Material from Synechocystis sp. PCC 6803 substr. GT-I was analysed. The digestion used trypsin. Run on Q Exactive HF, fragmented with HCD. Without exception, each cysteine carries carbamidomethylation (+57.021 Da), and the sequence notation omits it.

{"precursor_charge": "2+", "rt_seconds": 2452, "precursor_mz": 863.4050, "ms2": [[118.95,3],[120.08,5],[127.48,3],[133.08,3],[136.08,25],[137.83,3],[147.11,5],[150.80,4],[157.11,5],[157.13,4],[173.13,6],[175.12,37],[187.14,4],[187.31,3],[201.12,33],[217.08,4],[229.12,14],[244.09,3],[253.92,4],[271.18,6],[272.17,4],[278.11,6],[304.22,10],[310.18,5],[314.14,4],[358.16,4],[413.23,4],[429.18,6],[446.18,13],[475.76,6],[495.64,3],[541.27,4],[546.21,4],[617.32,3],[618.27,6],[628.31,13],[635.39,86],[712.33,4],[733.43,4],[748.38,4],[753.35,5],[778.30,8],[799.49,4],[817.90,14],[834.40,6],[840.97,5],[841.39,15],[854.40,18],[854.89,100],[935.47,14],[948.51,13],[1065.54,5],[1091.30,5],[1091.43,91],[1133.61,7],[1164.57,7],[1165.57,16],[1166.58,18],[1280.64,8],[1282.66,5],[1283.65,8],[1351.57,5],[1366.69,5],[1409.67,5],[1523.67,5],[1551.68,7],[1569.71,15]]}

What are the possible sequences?
1. RCETACPTDFLSIR 99%

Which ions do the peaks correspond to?
120.08 = Imm-F, 157.11 = y1-H2O, 173.13 = internal LS-CO, 175.12 = y1, 201.12 = internal LS, 217.08 = internal TD, 271.18 = y2-NH3, 314.14 = internal PTD, 446.18 = b3, 546.21 = b9(2+), 618.27 = b5, 635.39 = y5, 778.30 = b6, 854.40 = p-H2O(2+), 854.89 = p-NH3(2+), 948.51 = y8, 1091.43 = b9, 1280.64 = y11, 1351.57 = b11, 1409.67 = y12, 1551.68 = b13, 1569.71 = y13

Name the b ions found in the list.
b3, b5, b6, b9, b11 and b13.

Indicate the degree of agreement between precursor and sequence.
The m/z should be 863.4060 in theory, so the error is -1.1 ppm.

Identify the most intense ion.
Identity of m/z 854.89: p-NH3(2+) - the whole peptide after loss of ammonia.